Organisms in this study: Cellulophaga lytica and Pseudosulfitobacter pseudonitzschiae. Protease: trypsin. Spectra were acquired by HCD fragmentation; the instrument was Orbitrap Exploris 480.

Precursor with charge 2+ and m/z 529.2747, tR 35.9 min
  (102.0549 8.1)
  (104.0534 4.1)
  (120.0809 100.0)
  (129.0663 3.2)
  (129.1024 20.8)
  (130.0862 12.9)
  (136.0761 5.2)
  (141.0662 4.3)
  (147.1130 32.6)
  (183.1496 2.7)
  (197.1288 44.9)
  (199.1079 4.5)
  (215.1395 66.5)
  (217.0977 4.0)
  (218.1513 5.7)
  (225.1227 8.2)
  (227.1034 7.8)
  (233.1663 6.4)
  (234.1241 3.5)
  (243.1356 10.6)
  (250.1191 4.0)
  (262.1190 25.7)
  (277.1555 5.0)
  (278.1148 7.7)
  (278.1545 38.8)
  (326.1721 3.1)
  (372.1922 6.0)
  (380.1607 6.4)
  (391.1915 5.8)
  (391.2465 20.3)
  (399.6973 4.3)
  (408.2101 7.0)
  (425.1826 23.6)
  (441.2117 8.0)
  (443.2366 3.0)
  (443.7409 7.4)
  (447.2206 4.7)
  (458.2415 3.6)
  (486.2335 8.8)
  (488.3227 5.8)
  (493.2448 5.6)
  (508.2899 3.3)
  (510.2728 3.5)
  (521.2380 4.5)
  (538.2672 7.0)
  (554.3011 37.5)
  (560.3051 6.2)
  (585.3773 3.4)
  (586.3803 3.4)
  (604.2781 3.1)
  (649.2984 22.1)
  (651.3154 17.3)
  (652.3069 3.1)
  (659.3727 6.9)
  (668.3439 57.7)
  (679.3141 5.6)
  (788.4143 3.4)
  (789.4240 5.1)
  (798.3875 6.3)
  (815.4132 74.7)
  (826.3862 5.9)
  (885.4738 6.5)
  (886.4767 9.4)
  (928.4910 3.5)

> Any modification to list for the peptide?
No modifications to list.

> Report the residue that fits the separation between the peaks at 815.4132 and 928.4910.
The difference is 113.0778, which corresponds to leucine or isoleucine (L/I), residue mass 113.0841.

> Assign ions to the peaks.
147.1130 y1+ +K
278.1545 y2+ +M
554.3011 y4+ +YL
668.3439 y5+ +N
815.4132 y6+ +F
408.2101 y6++
928.4910 y7+ +L
243.1356 b2+ +EL
129.1024 y1-H2O+
130.0862 y1-NH3+
651.3154 y5-NH3+
798.3875 y6-NH3+
399.6973 y6-NH3++
225.1227 b2-H2O+
372.1922 b3-H2O+
486.2335 b4-H2O+
649.2984 b5-H2O+
102.0549 a1+
215.1395 a2+
234.1241 FN-CO internal
250.1191 NY-CO internal
262.1190 FN internal
277.1555 YL internal
278.1148 NY internal
425.1826 FNY internal
538.2672 LFNY internal
104.0534 M immonium
120.0809 F immonium
136.0761 Y immonium

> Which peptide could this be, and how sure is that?
ELFNYLMK (high, 99%)
Another precursor seems to contribute: LFKVPLPEVLNDAK, charge 3, m/z 528.31; its peaks: y2+ 218.1513, y4+ 447.2206, b4+ 488.3227, y5+ 560.3051, b5+ 585.3773, y6+ 659.3727, y7+ 788.4143, y8+ 885.4738